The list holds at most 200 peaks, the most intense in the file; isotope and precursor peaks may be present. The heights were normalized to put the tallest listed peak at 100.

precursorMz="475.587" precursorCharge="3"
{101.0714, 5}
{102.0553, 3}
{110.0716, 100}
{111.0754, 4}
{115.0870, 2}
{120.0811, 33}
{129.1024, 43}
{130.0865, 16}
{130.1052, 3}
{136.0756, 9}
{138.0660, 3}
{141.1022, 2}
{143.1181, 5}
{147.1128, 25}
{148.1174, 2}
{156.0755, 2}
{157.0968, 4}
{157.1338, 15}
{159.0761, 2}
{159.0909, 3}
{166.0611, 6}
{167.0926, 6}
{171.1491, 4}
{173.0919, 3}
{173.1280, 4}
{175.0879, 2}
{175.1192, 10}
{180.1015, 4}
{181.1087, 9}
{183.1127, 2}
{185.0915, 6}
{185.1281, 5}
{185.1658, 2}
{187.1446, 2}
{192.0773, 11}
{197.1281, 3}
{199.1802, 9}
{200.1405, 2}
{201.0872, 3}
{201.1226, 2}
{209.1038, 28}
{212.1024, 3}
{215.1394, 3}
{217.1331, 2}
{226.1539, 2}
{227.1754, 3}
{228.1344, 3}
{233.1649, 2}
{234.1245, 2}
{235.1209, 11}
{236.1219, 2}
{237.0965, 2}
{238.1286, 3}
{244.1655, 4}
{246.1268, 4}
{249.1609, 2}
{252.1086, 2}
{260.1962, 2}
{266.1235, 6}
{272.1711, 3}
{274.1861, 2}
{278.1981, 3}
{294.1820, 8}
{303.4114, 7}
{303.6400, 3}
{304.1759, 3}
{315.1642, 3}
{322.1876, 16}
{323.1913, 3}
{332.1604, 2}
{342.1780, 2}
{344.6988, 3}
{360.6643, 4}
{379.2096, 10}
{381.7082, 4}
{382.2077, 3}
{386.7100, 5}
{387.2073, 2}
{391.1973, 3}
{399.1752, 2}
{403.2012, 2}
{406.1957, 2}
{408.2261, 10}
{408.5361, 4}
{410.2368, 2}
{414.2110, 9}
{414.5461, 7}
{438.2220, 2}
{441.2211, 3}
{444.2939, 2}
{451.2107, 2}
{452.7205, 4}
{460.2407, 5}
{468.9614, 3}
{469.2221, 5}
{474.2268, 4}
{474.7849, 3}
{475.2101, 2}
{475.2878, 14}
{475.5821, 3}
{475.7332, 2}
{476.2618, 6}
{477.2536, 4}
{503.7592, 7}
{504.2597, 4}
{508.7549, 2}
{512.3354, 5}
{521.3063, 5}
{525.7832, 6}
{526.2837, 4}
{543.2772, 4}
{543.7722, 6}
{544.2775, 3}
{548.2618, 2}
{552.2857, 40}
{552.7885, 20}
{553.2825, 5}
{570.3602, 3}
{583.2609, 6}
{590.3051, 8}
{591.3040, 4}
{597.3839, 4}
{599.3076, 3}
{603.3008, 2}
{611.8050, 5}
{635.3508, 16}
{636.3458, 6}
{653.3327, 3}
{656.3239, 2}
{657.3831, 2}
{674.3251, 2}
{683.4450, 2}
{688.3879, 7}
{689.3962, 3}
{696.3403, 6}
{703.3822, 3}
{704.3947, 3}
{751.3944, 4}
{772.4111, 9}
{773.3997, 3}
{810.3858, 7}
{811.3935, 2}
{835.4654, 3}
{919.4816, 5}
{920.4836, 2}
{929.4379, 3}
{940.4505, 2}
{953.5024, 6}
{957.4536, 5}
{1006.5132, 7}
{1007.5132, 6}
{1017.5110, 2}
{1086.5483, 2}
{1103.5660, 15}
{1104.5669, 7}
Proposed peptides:
1. IAHPSFHNINFK: 0.99
Chemical formula: C67H97N19O16
Monoisotopic mass: 1423.7361 Da
Matched intensity: 60%
Bond coverage: 11 of 11
Species: Homo sapiens
Order taken from the database: none
Peak annotations: Imm-H 110.0716, Imm-H iso1 111.0754, Imm-F 120.0811, y1-H2O 129.1024, y1-NH3 130.0865, y1-H2O iso1 130.1052, y1 147.1128, y1 iso1 148.1174, int(PS-CO) 157.0968, a2 157.1338, int(AH-CO) 181.1087, int(PS) 185.0915, b2 185.1281, int(NI-CO) 200.1405, int(AH) 209.1038, int(NI) 228.1344, int(HP) 235.1209, int(HP) iso1 236.1219, int(HN) 252.1086, y2 294.1820, b3-H2O 304.1759, b3 322.1876, b3 iso1 323.1913, int(PSF) 332.1604, int(NIN) 342.1780, y6++ 386.7100, y3-NH3 391.1973, int(FHN) 399.1752, y3 408.2261, y10+++ 414.2110, y10+++ iso1 414.5461, b8++ 452.7205, y7++ 460.2407, int(HPSF) 469.2221, y8++ 503.7592, y8++ iso1 504.2597, y4 521.3063, y9-H2O++ 543.2772, y9-NH3++ 543.7722, y9-NH3++ iso1 544.2775, y9++ 552.2857, y9++ iso1 552.7885, int(PSFHN) 583.2609, y10-H2O++ 611.8050, y5 635.3508, b6 653.3327, y11++ 656.3239, y6 772.4111, y7 919.4816, y7 iso1 920.4836, y8 1006.5132, y8 iso1 1007.5132, b9 1017.5110, y9-NH3 1086.5483, y9 1103.5660, y9 iso1 1104.5669

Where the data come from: Sample organism: Homo sapiens. The study examines how H3.3K27M oncohistones drive CREB5/ID1 expression to sustain stem-like states in diffuse intrinsic pontine glioma (DIPG) cells, and how CREB5 works with the chromatin remodeler BRG1. This dataset is an anti-Flag immunoprecipitation mass spectrometry experiment in DIPG cells, comparing a Flag-tagged bait with an empty vector control. Digestion: trypsin. The fragmentation method was HCD, and the measurements were made on Q Exactive HF.